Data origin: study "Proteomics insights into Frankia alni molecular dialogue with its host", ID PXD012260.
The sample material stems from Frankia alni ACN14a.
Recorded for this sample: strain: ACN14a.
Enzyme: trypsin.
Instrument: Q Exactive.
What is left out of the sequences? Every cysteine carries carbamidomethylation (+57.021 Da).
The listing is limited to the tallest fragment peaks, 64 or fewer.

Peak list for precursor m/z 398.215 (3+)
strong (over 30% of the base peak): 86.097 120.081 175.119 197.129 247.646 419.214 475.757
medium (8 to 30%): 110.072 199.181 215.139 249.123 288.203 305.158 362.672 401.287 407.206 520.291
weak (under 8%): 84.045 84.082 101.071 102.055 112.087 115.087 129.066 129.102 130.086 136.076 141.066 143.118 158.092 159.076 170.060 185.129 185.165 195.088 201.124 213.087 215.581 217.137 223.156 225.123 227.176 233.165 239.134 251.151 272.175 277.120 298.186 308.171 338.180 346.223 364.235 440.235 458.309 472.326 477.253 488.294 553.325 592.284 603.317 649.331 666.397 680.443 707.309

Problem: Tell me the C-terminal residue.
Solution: Residue: arginine (R).

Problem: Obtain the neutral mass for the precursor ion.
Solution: Evaluating 3 × (m/z − 1.00728) gives 1191.623 Da.

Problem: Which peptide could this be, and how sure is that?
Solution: ELLLDDYRR
Reliability: confident
Other candidates: none in contention

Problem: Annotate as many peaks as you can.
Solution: 84.045 [imm(E-H2O)]; 86.097 [imm(L/I)]; 102.055 [a1]; 112.087 [imm(R-NH3)]; 136.076 [imm(Y)]; 158.092 [y1-NH3]; 175.119 [y1]; 199.181 [int(LL-CO)]; 215.139 [a2]; 225.123 [b2-H2O]; 227.176 [int(LL)]; 239.134 [y3-NH3++]; 247.646 [y3++]; 305.158 [y4++]; 362.672 [y5++]; 419.214 [y6++]; 475.757 [y7++]; 477.253 [y3-NH3]; 592.284 [y4-NH3]; 707.309 [y5-NH3]

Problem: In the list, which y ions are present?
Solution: y1, y3, y4, y5, y6 and y7.

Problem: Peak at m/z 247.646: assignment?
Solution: Ion y3++ is the peak at m/z 247.646: the last 3 residues (YRR), charge 2+.